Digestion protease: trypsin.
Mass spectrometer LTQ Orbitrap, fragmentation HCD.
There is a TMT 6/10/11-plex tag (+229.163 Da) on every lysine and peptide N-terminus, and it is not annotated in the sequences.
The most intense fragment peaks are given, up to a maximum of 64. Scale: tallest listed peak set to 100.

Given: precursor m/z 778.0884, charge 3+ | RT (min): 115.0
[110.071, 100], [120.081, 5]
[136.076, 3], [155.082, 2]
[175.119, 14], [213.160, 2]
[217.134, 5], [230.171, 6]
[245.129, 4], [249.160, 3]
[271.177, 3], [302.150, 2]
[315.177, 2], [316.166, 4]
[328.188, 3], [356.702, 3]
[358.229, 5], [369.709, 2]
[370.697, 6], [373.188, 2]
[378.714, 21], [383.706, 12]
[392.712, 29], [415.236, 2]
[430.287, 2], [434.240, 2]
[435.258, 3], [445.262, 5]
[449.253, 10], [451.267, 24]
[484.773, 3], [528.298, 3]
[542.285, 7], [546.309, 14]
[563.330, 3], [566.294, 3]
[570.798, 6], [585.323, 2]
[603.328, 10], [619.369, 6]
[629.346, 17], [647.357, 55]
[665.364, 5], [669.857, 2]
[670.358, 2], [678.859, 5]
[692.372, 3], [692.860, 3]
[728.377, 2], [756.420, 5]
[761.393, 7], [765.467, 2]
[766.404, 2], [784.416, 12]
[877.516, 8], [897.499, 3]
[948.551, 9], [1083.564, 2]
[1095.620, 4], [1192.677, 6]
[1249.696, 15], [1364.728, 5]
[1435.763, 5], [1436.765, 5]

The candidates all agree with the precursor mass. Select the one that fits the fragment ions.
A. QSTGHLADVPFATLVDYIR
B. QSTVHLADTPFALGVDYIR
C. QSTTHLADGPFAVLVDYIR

(C)

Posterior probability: 99%
Assignments: 110.071 = imm. H | 120.081 = imm. F | 136.076 = imm. Y | 155.082 = GP internal | 175.119 = y1 | 213.160 = VL internal | 217.134 = PF-CO internal | 230.171 = tag ion | 245.129 = PF internal | 271.177 = y2-NH3 | 302.150 = GPF internal | 316.166 = PFA internal | 328.188 = LVD internal | 358.229 = b1 | 373.188 = GPFA internal | 383.706 = b5-H2O(2+) | 392.712 = b5(2+) | 415.236 = PFAV internal | 434.240 = y3-NH3 | 445.262 = b2 | 449.253 = b6(2+) | 451.267 = y3 | 484.773 = b7(2+) | 528.298 = b3-H2O | 542.285 = b8(2+) | 546.309 = b3 | 566.294 = y4 | 570.798 = b9(2+) | 629.346 = b4-H2O | 647.357 = b4 | 665.364 = y5 | 692.860 = b11(2+) | 728.377 = b12(2+) | 756.420 = a5 | 766.404 = b5-H2O | 784.416 = b5 | 877.516 = y7 | 897.499 = b6 | 948.551 = y8 | 1083.564 = b8 | 1095.620 = y9 | 1192.677 = y10 | 1249.696 = y11 | 1364.728 = y12 | 1435.763 = y13 | 1436.765 = y13 13C